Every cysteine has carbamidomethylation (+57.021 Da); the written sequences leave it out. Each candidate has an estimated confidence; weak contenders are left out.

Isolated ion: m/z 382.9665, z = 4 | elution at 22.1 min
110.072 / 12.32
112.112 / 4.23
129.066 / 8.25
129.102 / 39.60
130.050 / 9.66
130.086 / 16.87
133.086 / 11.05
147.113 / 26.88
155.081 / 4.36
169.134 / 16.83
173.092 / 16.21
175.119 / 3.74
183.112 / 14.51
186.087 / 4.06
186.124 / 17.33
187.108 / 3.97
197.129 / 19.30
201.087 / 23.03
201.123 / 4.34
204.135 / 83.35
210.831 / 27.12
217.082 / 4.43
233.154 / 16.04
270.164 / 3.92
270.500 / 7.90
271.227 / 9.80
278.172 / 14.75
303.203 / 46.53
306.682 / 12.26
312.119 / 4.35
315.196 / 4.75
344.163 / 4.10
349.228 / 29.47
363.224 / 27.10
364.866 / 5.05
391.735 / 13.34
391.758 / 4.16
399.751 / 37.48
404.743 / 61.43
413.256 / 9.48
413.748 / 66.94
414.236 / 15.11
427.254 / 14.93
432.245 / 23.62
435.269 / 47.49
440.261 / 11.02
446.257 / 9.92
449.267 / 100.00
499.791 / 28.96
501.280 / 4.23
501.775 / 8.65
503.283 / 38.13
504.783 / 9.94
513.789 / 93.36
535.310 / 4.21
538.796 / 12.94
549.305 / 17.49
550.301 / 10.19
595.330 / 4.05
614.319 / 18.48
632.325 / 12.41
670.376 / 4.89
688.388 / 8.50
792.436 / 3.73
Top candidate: RRIEGITAEAEVGK (firm, 99%)
PTMs: none; Backbone bonds with an ion: 10 of 13; Taxon: Cupriavidus necator
Fragment ions: 129.102 [y1-H2O], 130.086 [y1-NH3], 147.113 [y1], 155.081 [internal TA-H2O], 173.092 [internal TA], 186.124 [y2-H2O], 187.108 [y2-NH3], 201.087 [internal AE], 204.135 [y2], 278.172 [b4^2], 303.203 [y3], 306.682 [b5^2], 363.224 [b6^2], 404.743 [b7-H2O^2], 413.748 [b7^2], 414.236 [y4-H2O], 432.245 [y4], 440.261 [b8-H2O^2], 449.267 [b8^2], 503.283 [y5], 504.783 [b9-H2O^2], 513.789 [b9^2], 549.305 [b10^2], 595.330 [b5-NH3], 614.319 [y6-H2O], 632.325 [y6]

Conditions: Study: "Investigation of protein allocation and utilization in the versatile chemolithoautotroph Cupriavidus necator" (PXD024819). The sample material stems from Cupriavidus necator H16. Recorded for this sample: strain: H16 (DSM 428); genome: GCA_000009285.2; material: whole cells; setting: chemostat steady state; medium: minimal medium, ammonium limitation (fructose carbon source); dilution rate: 0.25 per hour. Protease: trypsin. Note that the data were acquired on Q Exactive HF with HCD fragmentation.